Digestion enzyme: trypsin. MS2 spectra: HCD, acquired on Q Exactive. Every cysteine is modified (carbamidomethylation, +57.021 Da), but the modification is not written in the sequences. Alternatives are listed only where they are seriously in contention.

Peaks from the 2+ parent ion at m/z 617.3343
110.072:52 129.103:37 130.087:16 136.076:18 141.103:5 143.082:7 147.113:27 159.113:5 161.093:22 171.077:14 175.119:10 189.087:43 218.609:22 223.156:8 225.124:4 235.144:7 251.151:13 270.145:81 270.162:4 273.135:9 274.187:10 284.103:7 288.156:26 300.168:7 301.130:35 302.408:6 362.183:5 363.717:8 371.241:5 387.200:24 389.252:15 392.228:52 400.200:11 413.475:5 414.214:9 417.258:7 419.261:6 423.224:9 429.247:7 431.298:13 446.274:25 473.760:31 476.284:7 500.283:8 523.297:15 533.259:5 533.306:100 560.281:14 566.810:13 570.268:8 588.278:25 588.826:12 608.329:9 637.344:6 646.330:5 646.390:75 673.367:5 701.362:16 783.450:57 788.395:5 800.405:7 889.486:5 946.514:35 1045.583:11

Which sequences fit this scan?
TSVYHISGK(gg)K
ID confidence: high, 99%

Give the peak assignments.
[(147.11, "y1"), (389.25, "y2"), (446.27, "y3"), (533.31, "y4"), (646.39, "y5"), (783.45, "y6"), (392.23, "y6^2+"), (946.51, "y7"), (473.76, "y7^2+"), (1045.58, "y8"), (523.30, "y8^2+"), (566.81, "y9^2+"), (189.09, "b2"), (288.16, "b3"), (588.28, "b5"), (701.36, "b6"), (788.40, "b7"), (129.10, "y1-H2O"), (130.09, "y1-NH3"), (371.24, "y2-H2O"), (429.25, "y3-NH3"), (171.08, "b2-H2O"), (270.15, "b3-H2O"), (570.27, "b5-H2O"), (161.09, "a2"), (560.28, "a5"), (673.37, "a6"), (608.33, "parent-H2O^2+"), (223.16, "int. HI-CO"), (251.15, "int. HI"), (273.14, "int. YH-CO"), (300.17, "int. GK(gg)"), (301.13, "int. YH"), (387.20, "int. SGK(gg)"), (400.20, "int. VYH"), (414.21, "int. YHI"), (500.28, "int. ISGK(gg)"), (110.07, "imm. H"), (136.08, "imm. Y")]

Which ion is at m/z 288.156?
That's b3 at m/z 288.156, in other words the first 3 residues (TSV), charge 1+.

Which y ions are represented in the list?
y1, y2, y3, y4, y5, y6, y7, y8 and y9.

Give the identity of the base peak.
At m/z 533.306: y4, corresponding to the last 4 residues (SGKK), charge 1+.

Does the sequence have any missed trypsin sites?
The peptide contains none.